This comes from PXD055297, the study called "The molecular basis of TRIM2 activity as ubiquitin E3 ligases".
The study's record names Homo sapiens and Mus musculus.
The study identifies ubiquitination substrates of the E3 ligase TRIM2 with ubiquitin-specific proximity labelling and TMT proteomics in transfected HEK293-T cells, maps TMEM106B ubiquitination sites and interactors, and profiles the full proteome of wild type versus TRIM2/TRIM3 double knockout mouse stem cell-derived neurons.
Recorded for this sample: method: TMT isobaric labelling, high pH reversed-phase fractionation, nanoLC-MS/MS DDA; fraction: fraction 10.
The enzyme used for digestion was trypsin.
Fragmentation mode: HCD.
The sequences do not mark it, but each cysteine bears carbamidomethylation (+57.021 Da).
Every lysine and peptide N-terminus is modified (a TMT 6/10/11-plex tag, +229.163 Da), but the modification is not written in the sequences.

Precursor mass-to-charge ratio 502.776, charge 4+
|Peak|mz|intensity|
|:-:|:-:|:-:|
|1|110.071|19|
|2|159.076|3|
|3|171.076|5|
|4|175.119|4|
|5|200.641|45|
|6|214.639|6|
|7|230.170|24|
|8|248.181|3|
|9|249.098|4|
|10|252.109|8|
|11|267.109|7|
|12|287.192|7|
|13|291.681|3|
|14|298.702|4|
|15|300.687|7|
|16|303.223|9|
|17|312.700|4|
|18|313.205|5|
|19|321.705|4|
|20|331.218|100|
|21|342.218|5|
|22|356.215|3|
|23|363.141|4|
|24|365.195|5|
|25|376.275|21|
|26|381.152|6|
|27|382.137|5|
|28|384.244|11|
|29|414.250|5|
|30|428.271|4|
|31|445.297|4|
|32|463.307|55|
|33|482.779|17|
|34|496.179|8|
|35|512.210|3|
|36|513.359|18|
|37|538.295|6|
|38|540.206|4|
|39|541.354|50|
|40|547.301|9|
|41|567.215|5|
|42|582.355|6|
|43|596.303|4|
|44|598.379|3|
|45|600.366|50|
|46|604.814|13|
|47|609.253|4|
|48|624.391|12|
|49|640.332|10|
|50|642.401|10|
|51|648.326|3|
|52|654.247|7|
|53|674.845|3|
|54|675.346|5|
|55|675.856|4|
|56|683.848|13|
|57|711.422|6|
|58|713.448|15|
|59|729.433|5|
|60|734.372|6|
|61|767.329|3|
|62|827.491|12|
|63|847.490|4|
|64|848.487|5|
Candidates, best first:
- TPLTSADEHNIHSK (very strong, 99%)
Modifications: only the fixed ones
Calculated mass: 2007.0791 Da
Bonds covered: 13 of 13
Species: Mus musculus
Residues the ladder does not order: none
Marked peaks: 331.218 = b1, 463.307 = y2, 541.354 = b3, 600.366 = y3, 230.170 = whole tag, 376.275 = y1, 110.071 = H immonium, 513.359 = a3, 482.779 = y6^2, 713.448 = y4, 683.848 = y10^2, 604.814 = y8^2, 624.391 = b4-18, 827.491 = y5, 642.401 = b4, 640.332 = y9^2, 303.223 = a1, 547.301 = y7^2, 252.109 = int(HN), 496.179 = int(DEHN), 300.687 = y3^2, 267.109 = int(EH), 538.295 = y7-18^2, 734.372 = y11^2, 711.422 = b5-18, 381.152 = int(EHN), 582.355 = y3-18, 414.250 = y5^2, 382.137 = int(DEH), 365.195 = int(HNI), 675.346 = y10-18^2+i, 729.433 = b5, 428.271 = b2, 249.098 = int(EH-18), 445.297 = y2-18, 363.141 = int(EHN-18), 596.303 = y8-17^2, 674.845 = y10-18^2, 159.076 = int(SA), 648.326 = b10^2, 291.681 = y3-18^2